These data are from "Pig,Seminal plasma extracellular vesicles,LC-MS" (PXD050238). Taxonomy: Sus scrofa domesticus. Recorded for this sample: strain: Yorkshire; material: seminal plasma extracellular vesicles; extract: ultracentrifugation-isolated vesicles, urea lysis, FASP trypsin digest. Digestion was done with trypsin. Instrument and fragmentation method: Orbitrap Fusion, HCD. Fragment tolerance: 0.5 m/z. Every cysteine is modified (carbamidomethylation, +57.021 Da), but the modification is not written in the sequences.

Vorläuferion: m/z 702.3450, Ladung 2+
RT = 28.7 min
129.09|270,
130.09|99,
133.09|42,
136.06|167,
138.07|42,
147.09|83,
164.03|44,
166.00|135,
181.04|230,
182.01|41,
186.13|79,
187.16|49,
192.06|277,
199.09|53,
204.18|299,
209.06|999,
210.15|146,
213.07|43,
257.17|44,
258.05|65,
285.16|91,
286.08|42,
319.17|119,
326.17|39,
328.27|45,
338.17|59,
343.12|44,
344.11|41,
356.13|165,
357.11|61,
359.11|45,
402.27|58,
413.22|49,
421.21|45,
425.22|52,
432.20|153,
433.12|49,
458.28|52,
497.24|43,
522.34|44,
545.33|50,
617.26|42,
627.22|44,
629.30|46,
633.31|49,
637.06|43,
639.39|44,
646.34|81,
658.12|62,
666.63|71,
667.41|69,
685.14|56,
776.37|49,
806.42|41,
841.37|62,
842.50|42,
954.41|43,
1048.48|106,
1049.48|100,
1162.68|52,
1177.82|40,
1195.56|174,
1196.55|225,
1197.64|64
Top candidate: AHFGTDETILDGK
ID confidence: 0.99
Precursor error: +1.8 ppm; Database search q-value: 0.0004
Matched peaks:
129.09|270 [y1-H2O],
130.09|99 [unknown],
133.09|42 [unknown],
136.06|167 [unknown],
138.07|42 [unknown],
147.09|83 [y1],
164.03|44 [unknown],
166.00|135 [unknown],
181.04|230 [a2],
182.01|41 [unknown],
186.13|79 [y2-H2O],
187.16|49 [unknown],
192.06|277 [b2-NH3],
199.09|53 [unknown],
204.18|299 [y2],
209.06|999 [b2],
210.15|146 [unknown],
213.07|43 [unknown],
257.17|44 [unknown],
258.05|65 [unknown],
285.16|91 [unknown],
286.08|42 [unknown],
319.17|119 [y3],
326.17|39 [unknown],
328.27|45 [a3],
338.17|59 [b3-H2O],
343.12|44 [unknown],
344.11|41 [unknown],
356.13|165 [b3],
357.11|61 [unknown],
359.11|45 [unknown],
402.27|58 [unknown],
413.22|49 [b4],
421.21|45 [unknown],
425.22|52 [unknown],
432.20|153 [y4],
433.12|49 [y4 isotope],
458.28|52 [unknown],
497.24|43 [unknown],
522.34|44 [unknown],
545.33|50 [y5],
617.26|42 [unknown],
627.22|44 [unknown],
629.30|46 [unknown],
633.31|49 [unknown],
637.06|43 [unknown],
639.39|44 [unknown],
646.34|81 [y6],
658.12|62 [unknown],
666.63|71 [unknown],
667.41|69 [unknown],
685.14|56 [unknown],
776.37|49 [unknown],
806.42|41 [unknown],
841.37|62 [b8-H2O],
842.50|42 [b8-H2O isotope],
954.41|43 [b9-H2O],
1048.48|106 [y10],
1049.48|100 [unknown],
1162.68|52 [unknown],
1177.82|40 [unknown],
1195.56|174 [y11],
1196.55|225 [unknown],
1197.64|64 [unknown]